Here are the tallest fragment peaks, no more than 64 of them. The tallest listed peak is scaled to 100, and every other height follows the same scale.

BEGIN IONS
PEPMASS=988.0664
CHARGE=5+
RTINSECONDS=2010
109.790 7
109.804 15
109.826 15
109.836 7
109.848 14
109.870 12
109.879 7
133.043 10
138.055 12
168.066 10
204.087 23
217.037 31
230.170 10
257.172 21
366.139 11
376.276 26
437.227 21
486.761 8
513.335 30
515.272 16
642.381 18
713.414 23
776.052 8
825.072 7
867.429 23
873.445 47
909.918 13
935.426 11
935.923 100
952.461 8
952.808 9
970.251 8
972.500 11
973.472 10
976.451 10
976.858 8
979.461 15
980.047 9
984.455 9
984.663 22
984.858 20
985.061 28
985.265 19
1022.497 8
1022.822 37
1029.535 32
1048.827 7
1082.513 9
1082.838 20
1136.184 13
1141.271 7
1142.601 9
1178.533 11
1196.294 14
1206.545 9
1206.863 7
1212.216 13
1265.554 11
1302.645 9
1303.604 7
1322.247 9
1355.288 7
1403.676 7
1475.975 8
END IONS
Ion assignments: 376.276 -> y1, 513.335 -> y2, 257.172 -> y2++, 642.381 -> y3, 713.414 -> y4, 873.445 -> y5, 437.227 -> y5++, 972.500 -> y6, 486.761 -> y6++, 1029.535 -> y7, 515.272 -> y7++, 1142.601 -> y8, 1302.645 -> y9, 1403.676 -> y10, 1022.822 -> y22+++, 935.923 -> b12++, 984.455 -> b13++, 867.429 -> b16+++, 952.461 -> b19+++, 1048.827 -> b21+++, 1082.513 -> b22+++, 1178.533 -> b24+++, 1212.216 -> b25+++, 1265.554 -> b26+++, 1322.247 -> b28+++, 1355.288 -> b29+++, 984.663 -> prec-NH3^5, 133.043 -> immonium C(cam), 230.170 -> cleaved tag, 984.858 -> prec-NH3^5 iso1, 985.061 -> prec-NH3^5 iso2, 985.265 -> prec-NH3^5 iso3, 1082.838 -> b22+++ iso1
Assignment: (tmt)-GIC(cam)EC(cam)GAC(cam)K(tmt)C(cam)TDPK(tmt)FQGPTC(cam)ETC(cam)QTC(cam)LGVC(cam)AEHK(tmt)
Confidence in the match: very likely, 90%
Mass error: +2.3 ppm | Share of listed intensity explained: 65% | Backbone bonds with an ion: 16 of 33 | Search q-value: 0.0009 | From protein: Integrin beta-1 (Itgb1, P49134) | Location: 612-645 | Measured neutral mass: 4935.296 Da | Residues the ladder does not order: G1-D12, K14-Q16, G17-T19, C20-E21, C23-Q24

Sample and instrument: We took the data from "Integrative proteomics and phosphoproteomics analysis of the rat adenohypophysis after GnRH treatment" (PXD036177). The sample was sourced from Rattus norvegicus. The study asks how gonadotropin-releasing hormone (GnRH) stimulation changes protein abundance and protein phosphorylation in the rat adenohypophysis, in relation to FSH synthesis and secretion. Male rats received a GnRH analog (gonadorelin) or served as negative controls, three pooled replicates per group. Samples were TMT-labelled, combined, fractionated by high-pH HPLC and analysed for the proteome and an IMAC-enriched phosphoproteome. Recorded for this sample: material: adenohypophysis; multiplexed conditions: negative control and GnRH (gonadorelin) treated. Enzyme used for proteolysis: trypsin. Run on Q Exactive HF, fragmented with HCD.